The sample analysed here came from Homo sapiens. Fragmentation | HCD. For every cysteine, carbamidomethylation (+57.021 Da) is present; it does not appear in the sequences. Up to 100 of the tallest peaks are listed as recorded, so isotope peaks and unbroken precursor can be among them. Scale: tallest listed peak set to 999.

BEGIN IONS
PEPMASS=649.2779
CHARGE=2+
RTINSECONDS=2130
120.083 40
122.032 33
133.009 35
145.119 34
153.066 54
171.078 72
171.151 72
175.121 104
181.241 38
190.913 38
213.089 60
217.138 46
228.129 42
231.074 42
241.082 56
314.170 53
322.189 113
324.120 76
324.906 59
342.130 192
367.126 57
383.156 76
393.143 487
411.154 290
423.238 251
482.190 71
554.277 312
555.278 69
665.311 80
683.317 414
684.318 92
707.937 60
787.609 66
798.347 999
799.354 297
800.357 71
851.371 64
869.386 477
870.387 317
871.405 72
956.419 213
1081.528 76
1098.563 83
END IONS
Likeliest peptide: (-17.03)-QETSADEMTFR [99%]
Modified residues: cyclisation to pyroglutamate on the N-terminus | Formula: C53H80N14O22S | Theoretical neutral mass: 1296.5292 Da | Matched intensity: 74% | Measured neutral mass: 1296.541 Da | Residues the ladder does not order: Q1-E2
Peak annotations:
y6	798.347
y7	869.386
y5	683.317
y7 13C	870.387
y4	554.277
y6 13C	799.354
b4-18	411.154
y3	423.238
y8	956.419
b3	342.130
y2	322.189
y1	175.121
y5 13C	684.318
y5-18	665.311
b3-18	324.120
b5-18	482.190
y6 13C2	800.357
y4 13C	555.278
y7-18	851.371
a2	213.089
b2	241.082
imm(F)	120.083